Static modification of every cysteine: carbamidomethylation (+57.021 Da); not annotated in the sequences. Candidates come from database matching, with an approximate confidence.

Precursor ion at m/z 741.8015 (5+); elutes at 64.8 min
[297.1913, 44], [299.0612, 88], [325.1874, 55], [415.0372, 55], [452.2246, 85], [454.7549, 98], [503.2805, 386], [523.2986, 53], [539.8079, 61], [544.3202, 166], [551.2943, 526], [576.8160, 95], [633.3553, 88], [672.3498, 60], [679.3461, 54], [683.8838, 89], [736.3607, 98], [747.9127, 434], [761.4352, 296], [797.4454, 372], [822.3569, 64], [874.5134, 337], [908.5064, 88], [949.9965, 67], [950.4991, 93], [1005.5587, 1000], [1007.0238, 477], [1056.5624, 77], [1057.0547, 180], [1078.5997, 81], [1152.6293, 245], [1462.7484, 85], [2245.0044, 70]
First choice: VGGTHVPLIFGIDAVHGNNNVVGATLFPHNIGLGAAR (confidence 0.90)
PTMs: none; Elemental formula: C167H262N50O46; Error: +0.3 ppm; Bonds covered: 15 of 36; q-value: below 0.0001; Protein: Glucan 1,4-beta-glucosidase (CCNA_00839, A0A0H3C7X7); Residues: 127-163; Species: Caulobacter vibrioides; Order taken from the database: V1-H5, P7-L8, F10-G11, I12-N19, G23-A24, H29-I31, G32-R37
Peak labels:
[297.1913, 44] unknown, [299.0612, 88] unknown, [325.1874, 55] unknown, [415.0372, 55] unknown, [452.2246, 85] b5, [454.7549, 98] y9++, [503.2805, 386] y10++, [523.2986, 53] a6, [539.8079, 61] b11++, [544.3202, 166] y6, [551.2943, 526] b6, [576.8160, 95] y11++, [633.3553, 88] y12++, [672.3498, 60] unknown, [679.3461, 54] unknown, [683.8838, 89] y13++, [736.3607, 98] unknown, [747.9127, 434] y15++, [761.4352, 296] b8, [797.4454, 372] y16++, [822.3569, 64] unknown, [874.5134, 337] b9, [908.5064, 88] y9, [949.9965, 67] b19++, [950.4991, 93] b19++ M+1, [1005.5587, 1000] y10, [1007.0238, 477] b20++, [1056.5624, 77] b21++, [1057.0547, 180] b21++ M+1, [1078.5997, 81] b11, [1152.6293, 245] y11, [1462.7484, 85] unknown, [2245.0044, 70] unknown

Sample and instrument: Sample source (organism): Caulobacter vibrioides. Experimental condition: strain: NA1000 derivative; material: cells; extract: anti-FLAG co-immunoprecipitation after formaldehyde crosslinking. Proteolytic enzyme: trypsin. Precursors were fragmented using HCD; instrument: Q Exactive Plus.